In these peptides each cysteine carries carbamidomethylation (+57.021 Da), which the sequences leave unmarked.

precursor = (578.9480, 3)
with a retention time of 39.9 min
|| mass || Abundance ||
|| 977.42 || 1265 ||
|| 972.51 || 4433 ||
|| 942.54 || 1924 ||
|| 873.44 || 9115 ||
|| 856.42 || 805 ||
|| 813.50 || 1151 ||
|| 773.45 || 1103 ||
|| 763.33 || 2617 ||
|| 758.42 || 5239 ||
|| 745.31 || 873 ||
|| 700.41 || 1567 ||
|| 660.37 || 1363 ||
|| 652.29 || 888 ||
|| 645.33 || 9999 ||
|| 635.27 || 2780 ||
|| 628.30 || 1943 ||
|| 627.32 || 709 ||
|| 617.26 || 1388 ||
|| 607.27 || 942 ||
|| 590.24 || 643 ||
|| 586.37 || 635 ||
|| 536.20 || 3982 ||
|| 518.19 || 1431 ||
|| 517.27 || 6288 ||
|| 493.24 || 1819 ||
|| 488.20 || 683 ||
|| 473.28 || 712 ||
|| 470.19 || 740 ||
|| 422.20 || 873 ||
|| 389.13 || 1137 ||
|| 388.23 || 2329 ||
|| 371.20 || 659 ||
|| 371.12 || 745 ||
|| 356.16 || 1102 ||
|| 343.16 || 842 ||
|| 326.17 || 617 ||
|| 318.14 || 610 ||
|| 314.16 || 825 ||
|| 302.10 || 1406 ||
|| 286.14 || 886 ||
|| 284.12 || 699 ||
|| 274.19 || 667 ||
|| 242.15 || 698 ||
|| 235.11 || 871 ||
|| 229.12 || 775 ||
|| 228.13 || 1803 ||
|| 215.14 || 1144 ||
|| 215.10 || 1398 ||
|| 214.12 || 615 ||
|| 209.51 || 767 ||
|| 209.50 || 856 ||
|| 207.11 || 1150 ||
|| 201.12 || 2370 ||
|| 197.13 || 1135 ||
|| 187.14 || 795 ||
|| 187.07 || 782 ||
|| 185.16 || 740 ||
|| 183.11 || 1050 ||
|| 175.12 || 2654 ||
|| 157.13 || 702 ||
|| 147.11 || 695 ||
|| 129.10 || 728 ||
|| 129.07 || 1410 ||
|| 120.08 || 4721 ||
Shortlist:
1. FSDGEVQVDIQENVR, probability 99%
Mass error: +0.1 ppm | Intensity explained: 74% | Backbone bonds with an ion: 11 of 14 | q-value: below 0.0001 | Species: Cupriavidus necator | Observed mass: 1733.822 Da | Order not fixed by the main ion series: F1-S2, D3-E5
What each peak is:
  175.12 y1
  274.19 y2
  388.23 y3
  517.27 y4
  645.33 y5
  758.42 y6
  873.44 y7
  972.51 y8
  235.11 b2
  536.20 b5
  635.27 b6
  763.33 b7
  977.42 b9
  371.20 y3-NH3
  627.32 y5-H2O
  628.30 y5-NH3
  314.16 y5-H2O(2+)
  856.42 y7-NH3
  518.19 b5-H2O
  617.26 b6-H2O
  745.31 b7-H2O
  207.11 a2
  607.27 a6
  187.07 int(GE)
  201.12 int(EV-CO)
  214.12 int(NV)
  215.10 int(VD)
  228.13 int(VQ)
  229.12 int(EV)
  242.15 int(IQ)
  286.14 int(GEV)
  302.10 int(DGE)
  343.16 int(QVD)
  389.13 int(SDGE)
  120.08 immonium F
Probably mixed in: LTELNLQAVR (2+), giving b2 215.14, y4 473.28, y5 586.37, y6 700.41, y7 813.50, y8 942.54

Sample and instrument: The sample derives from Cupriavidus necator H16. Experimental condition: strain: H16 (DSM 428); genome: GCA_000009285.2; material: whole cells; setting: chemostat steady state; medium: minimal medium, ammonium limitation (fructose carbon source); dilution rate: 0.25 per hour. The proteins were cleaved with trypsin. Which instrument and fragmentation? Q Exactive HF and HCD.